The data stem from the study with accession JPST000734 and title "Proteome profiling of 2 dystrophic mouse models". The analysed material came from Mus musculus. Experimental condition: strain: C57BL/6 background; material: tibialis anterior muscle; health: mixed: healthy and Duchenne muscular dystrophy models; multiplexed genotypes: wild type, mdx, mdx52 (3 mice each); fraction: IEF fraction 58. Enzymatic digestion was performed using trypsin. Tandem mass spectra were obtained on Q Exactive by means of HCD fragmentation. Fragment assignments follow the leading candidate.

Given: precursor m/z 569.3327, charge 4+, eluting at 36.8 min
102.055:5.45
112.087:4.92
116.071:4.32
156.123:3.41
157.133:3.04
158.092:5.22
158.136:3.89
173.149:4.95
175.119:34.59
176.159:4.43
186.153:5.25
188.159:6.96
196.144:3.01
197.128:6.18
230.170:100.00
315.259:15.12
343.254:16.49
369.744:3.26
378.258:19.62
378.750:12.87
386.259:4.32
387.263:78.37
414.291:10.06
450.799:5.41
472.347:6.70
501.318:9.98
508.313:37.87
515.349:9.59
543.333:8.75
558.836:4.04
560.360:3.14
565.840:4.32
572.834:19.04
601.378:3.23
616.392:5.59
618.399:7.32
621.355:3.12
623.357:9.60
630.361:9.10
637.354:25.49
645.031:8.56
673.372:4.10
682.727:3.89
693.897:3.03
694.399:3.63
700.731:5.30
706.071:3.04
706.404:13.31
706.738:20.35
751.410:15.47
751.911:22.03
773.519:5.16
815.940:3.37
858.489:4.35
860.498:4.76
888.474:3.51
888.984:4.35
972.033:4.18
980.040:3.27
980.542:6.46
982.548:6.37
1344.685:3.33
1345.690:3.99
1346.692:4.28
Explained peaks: y1 (175.12); y4 (773.52); y4++ (387.26); y6++ (501.32); y7++ (565.84); y8++ (630.36); b1 (343.25); b2 (414.29); b3 (543.33); b4++ (450.80); b5++ (508.31); b6++ (572.83); b7++ (637.35); b8++ (693.90); b9++ (751.41); y1-NH3 (158.09); y4-NH3++ (378.75); y8-H2O++ (621.36); a1 (315.26); internal AEK(tmt)D (673.37); immonium E (102.06); immonium R-NH3 (112.09); cleaved tag (230.17); b8++ isotope (694.40); b9++ isotope (751.91)
Potential peptides:
1. (tmt)-IAEK(tmt)DEEIDQLK(tmt)R [good]
PTMs: a TMT 6/10/11-plex tag on the N-terminus, a TMT 6/10/11-plex tag on K4 and a TMT 6/10/11-plex tag on K12 | Calculated monoisotopic mass: 2273.3199 Da | Cleavages seen: 10 of 12 | Neutral mass: 2273.302 Da